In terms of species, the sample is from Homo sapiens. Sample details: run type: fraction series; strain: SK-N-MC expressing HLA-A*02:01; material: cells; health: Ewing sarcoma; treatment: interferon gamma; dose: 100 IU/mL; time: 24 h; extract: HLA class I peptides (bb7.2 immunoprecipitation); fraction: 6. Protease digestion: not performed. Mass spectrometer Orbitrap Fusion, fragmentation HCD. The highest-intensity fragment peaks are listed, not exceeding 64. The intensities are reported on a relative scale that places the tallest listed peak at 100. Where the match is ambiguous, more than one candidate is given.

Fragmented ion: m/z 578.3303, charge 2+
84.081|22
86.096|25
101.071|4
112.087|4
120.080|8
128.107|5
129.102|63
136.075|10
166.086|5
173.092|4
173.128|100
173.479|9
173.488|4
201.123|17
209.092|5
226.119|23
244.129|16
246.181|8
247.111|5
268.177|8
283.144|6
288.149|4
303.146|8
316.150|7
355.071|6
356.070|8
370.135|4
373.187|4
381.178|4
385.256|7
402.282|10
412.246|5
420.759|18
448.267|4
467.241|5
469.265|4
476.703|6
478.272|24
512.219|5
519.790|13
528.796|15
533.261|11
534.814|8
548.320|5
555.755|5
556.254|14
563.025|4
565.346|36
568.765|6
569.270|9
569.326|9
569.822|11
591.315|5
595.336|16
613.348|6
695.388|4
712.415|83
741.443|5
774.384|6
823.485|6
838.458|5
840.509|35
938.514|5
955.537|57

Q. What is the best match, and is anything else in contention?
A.
1. SLDKFYRKV | 99%

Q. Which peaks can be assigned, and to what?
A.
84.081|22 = imm(K-NH3)
86.096|25 = imm(L/I)
101.071|4 = ?
112.087|4 = imm(R-NH3)
120.080|8 = imm(F)
128.107|5 = ?
129.102|63 = ?
136.075|10 = imm(Y)
166.086|5 = ?
173.092|4 = ?
173.128|100 = a2
173.479|9 = ?
173.488|4 = ?
201.123|17 = b2
209.092|5 = ?
226.119|23 = ?
244.129|16 = internal DK
246.181|8 = y2
247.111|5 = ?
268.177|8 = ?
283.144|6 = ?
288.149|4 = ?
303.146|8 = ?
316.150|7 = b3
355.071|6 = ?
356.070|8 = ?
370.135|4 = ?
373.187|4 = ?
381.178|4 = ?
385.256|7 = y3-NH3
402.282|10 = y3
412.246|5 = y6-NH3++
420.759|18 = y6++
448.267|4 = internal YRK
467.241|5 = internal FYR
469.265|4 = y7-H2O++
476.703|6 = ?
478.272|24 = y7++
512.219|5 = ?
519.790|13 = b8++
528.796|15 = ?
533.261|11 = ?
534.814|8 = y8++
548.320|5 = y4-NH3
555.755|5 = ?
556.254|14 = ?
563.025|4 = ?
565.346|36 = y4
568.765|6 = ?
569.270|9 = ?
569.326|9 = parent-H2O++
569.822|11 = parent-NH3++
591.315|5 = b5
595.336|16 = internal KFYR
613.348|6 = ?
695.388|4 = y5-NH3
712.415|83 = y5
741.443|5 = ?
774.384|6 = ?
823.485|6 = y6-NH3
838.458|5 = ?
840.509|35 = y6
938.514|5 = y7-NH3
955.537|57 = y7

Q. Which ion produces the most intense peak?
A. The m/z 173.128 peak is a2, meaning the first 2 residues (SL), charge 1+, minus CO.

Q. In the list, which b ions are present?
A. b2, b3, b5 and b8.

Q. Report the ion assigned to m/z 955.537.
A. For m/z 955.537, the assignment is y7: the last 7 residues (DKFYRKV), charge 1+.